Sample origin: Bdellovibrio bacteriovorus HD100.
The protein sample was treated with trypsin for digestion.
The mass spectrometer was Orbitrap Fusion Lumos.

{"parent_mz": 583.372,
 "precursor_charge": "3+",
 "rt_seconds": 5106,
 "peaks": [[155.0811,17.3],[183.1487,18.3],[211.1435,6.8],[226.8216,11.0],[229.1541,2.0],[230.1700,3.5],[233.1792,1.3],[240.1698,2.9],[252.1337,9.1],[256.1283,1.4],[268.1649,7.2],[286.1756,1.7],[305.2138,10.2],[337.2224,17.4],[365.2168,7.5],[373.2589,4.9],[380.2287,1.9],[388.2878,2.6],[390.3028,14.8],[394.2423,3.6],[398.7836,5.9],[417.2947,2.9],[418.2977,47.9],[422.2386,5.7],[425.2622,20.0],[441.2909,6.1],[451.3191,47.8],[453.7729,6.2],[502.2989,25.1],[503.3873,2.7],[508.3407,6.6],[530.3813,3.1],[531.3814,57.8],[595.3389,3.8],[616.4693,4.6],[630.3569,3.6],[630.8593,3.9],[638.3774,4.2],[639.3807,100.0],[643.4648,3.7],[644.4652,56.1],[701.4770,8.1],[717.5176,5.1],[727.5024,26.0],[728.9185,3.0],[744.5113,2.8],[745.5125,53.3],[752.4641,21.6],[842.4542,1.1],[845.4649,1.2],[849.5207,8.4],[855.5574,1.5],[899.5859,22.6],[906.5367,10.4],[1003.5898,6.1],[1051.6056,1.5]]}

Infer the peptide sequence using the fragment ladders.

A neutral mass of 1747.094 Da follows from the precursor at m/z 583.372 with charge 3+.

y series read C-terminus first; origin at water plus a proton (19.018):
y1 451.3191: +432.3013 = K(+304.21)
y3 639.3807: +188.0616 = possibly G + M, or S + T
y4 752.4641: +113.0834 = L/I
y5 849.5207: +97.0566 = P
y6 906.5367: +57.0160 = G
y7 1003.5898: +97.0531 = P
The whole peptide (MH+) lies 744.51 above the last y ion, matching an open gap

b series from the N-terminal end, starting value H+ (1.007):
b1 418.2977: +417.2904 = L/I with the terminal +304.21
b2 531.3814: +113.0837 = L/I
b3 644.4652: +113.0838 = L/I
b4 745.5125: +101.0473 = T
b6 899.5859: +154.0734 = possibly G + P

What the steps support is (+304.21)-LLLTPGPL[gap 188.0616]K(+304.21); they leave the rest open. Mass does not tell L from I, so L stands for either.

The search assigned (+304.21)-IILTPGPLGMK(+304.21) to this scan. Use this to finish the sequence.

The gap of 188.0616 is GM, calculated 188.062.
The whole peptide comes to 1747.093 Da, against 1747.094 measured.

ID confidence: 99%
Explained peaks: 451.32 -> y1, 639.38 -> y3, 752.46 -> y4, 849.52 -> y5, 425.26 -> y5++, 906.54 -> y6, 453.77 -> y6++, 1003.59 -> y7, 502.30 -> y7++, 418.30 -> b1, 531.38 -> b2, 644.47 -> b3, 745.51 -> b4, 899.59 -> b6, 727.50 -> b4-H2O, 390.30 -> a1, 503.39 -> a2, 616.47 -> a3, 717.52 -> a4, 155.08 -> internal PG, 183.15 -> internal PL-CO, 211.14 -> internal PL, 252.13 -> internal PGP, 256.13 -> internal TPG, 268.16 -> internal GPL, 365.22 -> internal PGPL, 422.24 -> internal PGPLG, 305.21 -> intact tag